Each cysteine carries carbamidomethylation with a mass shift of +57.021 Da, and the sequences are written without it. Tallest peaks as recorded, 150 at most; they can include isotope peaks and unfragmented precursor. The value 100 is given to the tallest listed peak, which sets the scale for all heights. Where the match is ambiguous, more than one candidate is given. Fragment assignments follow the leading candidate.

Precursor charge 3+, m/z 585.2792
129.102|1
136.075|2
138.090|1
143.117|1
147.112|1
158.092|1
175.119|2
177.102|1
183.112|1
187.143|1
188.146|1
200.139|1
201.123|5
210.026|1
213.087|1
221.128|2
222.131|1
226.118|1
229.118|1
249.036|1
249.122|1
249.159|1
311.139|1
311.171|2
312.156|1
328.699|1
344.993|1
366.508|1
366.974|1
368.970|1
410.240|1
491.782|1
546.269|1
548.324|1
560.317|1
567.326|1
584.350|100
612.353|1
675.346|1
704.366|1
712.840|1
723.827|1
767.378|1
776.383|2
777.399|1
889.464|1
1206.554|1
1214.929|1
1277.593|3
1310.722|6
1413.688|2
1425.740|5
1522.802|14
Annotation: 175.119 (y1 +R), 560.317 (y4 +QKE), 675.346 (y5 +D), 776.383 (y6 +T), 889.464 (y7 +I), 546.269 (y9^2 +DS), 1206.554 (y10 +D), 1277.593 (y11 +A), 712.840 (y12^2 +F), 229.118 (b2 +EV), 158.092 (y1-NH3), 312.156 (b3-H2O), 201.123 (a2)
Peptide: EVTFADDSITDQKER
Conf.: secure
Next best: none
Theoretical neutral mass: 1752.8166 Da
Share of listed intensity explained: 12%
Backbone bonds with an ion: 10 of 14
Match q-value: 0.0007
Neutral mass: 1752.816 Da

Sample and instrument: The biological source of the sample is Flavobacterium johnsoniae. Sample details: strain: CJ1827 (streptomycin-resistant derivative of ATCC 17061); material: cell lysate; medium: Casitone Yeast Extract (CYE); extract: anti-GFP co-immunoprecipitation after DSSO cross-linking. Proteolytic enzyme: trypsin. What were the spectra measured on? Q Exactive Plus. The peak lists were processed by MaxQuant, which moves fragments of known charge to their 1+ m/z.